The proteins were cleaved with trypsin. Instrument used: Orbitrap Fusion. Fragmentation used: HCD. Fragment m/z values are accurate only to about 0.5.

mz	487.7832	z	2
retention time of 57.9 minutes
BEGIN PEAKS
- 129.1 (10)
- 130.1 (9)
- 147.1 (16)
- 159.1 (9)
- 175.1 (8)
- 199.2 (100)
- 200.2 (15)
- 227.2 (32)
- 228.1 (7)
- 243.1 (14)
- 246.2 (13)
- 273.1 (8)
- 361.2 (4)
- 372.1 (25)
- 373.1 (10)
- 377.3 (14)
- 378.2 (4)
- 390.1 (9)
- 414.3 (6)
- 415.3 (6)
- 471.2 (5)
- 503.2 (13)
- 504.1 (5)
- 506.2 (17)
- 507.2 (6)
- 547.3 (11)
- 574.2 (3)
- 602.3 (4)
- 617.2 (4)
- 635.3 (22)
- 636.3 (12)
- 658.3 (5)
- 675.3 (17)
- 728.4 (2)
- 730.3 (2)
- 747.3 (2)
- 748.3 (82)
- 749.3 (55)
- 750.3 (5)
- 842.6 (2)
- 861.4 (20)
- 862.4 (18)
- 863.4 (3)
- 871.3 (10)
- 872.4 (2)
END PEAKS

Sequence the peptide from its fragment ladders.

The precursor has m/z 487.7832 and charge 2+, which gives a neutral mass of 973.552 Da.

y ions, from the C-terminus, starting at water plus a proton (19.018):
y1 147.1: +128.1 = K/Q
y2 246.2: +99.1 = V
y3 377.3: +131.1 = M
y4 506.2: +128.9 = E
y5 635.3: +129.1 = E
y6 748.3: +113.0 = L/I
y7 861.4: +113.1 = L/I
Step from the last y ion to MH+: 113.2 = L/I

Assigned peptide LLLEEMVK, theoretical mass 973.552 Da. These steps cannot tell L from I or K from Q.

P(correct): 0.99
Assigned peaks:
- y1-H2O, 129.1
- y1, 147.1
- a2, 199.2
- b2, 227.2
- y2, 246.2
- y3, 377.3
- y3 13C, 378.2
- y4, 506.2
- y4 13C, 507.2
- y5-H2O, 617.2
- y5, 635.3
- y5 13C, 636.3
- y6-H2O, 730.3
- y6, 748.3
- y7, 861.4